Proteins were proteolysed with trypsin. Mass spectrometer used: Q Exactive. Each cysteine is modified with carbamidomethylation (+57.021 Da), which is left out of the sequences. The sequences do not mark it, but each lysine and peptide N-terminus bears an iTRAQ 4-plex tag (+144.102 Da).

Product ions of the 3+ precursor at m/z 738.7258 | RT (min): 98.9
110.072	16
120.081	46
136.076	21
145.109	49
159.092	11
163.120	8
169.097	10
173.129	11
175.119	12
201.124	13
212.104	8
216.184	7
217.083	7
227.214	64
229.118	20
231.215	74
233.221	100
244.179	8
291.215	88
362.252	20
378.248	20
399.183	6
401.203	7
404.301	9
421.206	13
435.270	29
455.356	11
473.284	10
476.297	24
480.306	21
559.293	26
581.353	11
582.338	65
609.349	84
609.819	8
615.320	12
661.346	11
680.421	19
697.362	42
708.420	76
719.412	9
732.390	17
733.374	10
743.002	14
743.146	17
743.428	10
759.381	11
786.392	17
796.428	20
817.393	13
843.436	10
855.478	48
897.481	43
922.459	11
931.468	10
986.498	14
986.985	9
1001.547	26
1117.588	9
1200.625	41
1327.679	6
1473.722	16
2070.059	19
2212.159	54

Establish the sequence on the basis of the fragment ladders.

A neutral mass of 2213.156 Da follows from the precursor at m/z 738.7258 with charge 3+.

y ladder, read from the C-terminal end, beginning with water plus a proton (19.018):
y1 291.215: +272.197 = K(+144.10)
y2 378.248: +87.033 = S
y3 435.270: +57.022 = G
y4 582.338: +147.068 = F
y5 697.362: +115.024 = D
y6 796.428: +99.066 = V
y7 897.481: +101.053 = T
Going from the last y ion to the whole peptide (MH+): 1316.68 = a gap, left open

Here is the b series, read from the N-terminus and starting from a proton (1.007):
b1 244.179: +243.172 = V with the terminal +144.10
b3 480.306: +236.127 = possibly H + V
b4 609.349: +129.043 = E
b5 708.420: +99.071 = V
b6 855.478: +147.058 = F
b8 1117.588: +262.110 = possibly D + F

The complement of y 897.481 lies 200.10 from b 1117.588: possibly L/I + S, or T + V

Putting the steps together: V[gap 236.127]EVF[gap 262.110][gap 200.10]TVDFGSK. This is not a full sequence.

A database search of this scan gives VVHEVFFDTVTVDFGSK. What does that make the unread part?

The gap of 236.127 is VH, calculated 236.127.
The gap of 262.110 is FD, calculated 262.095.
The gap of 200.10 is TV, calculated 200.116.
Calculated mass 2213.161 Da; observed 2213.156 Da.

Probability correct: 0.99
Peak assignments: 291.215 = y1 | 609.349 = b4 | 708.420 = b5 | 582.338 = y4 | 145.109 = tag ion | 855.478 = b6 | 120.081 = imm(F) | 897.481 = y7 | 697.362 = y5 | 1200.625 = b9-H2O | 435.270 = y3 | 559.293 = b8²⁺ | 480.306 = b3 | 229.118 = int EV | 796.428 = y6 | 378.248 = y2 | 680.421 = a5 | 110.072 = imm(H) | 201.124 = int TV | 173.129 = int TV-CO | 581.353 = a4 | 1117.588 = b8 | 609.819 = b9²⁺ | 244.179 = b1 | 217.083 = int DT | 216.184 = a1